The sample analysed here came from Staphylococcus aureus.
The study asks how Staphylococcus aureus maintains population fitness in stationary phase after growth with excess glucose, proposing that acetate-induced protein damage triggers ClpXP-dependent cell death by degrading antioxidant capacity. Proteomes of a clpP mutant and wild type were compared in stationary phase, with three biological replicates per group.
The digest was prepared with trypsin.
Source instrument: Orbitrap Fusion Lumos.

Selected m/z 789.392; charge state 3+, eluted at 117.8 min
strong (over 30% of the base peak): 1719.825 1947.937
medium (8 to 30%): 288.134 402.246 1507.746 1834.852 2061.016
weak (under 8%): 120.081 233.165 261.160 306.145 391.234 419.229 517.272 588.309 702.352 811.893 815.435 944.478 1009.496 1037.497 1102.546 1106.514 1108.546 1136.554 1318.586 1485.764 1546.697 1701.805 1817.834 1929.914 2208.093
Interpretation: GTFIIDPDGVVQASEINADGIGR, carrying a sodium ion in place of a proton (+21.982 Da) at an undetermined site
Estimated probability: 0.90
Lower-ranked matches: none in contention
Peak identities: y4 402.246, y5 517.272, y6 588.309, y7 702.352, y8 815.435, y9 944.478, y11 1102.546, y15 1485.764, y16²⁺ 811.893, y17 1719.825, y18 1834.852, y19 1947.937, y20 2061.016, y21 2208.093, b3 306.145, b4 419.229, b10 1037.497, b11 1136.554, y17-H2O 1701.805, y18-NH3 1817.834, y19-H2O 1929.914, b3-H2O 288.134, a4 391.234, a10 1009.496, internal FI-CO 233.165, internal FI 261.160, imm. F 120.081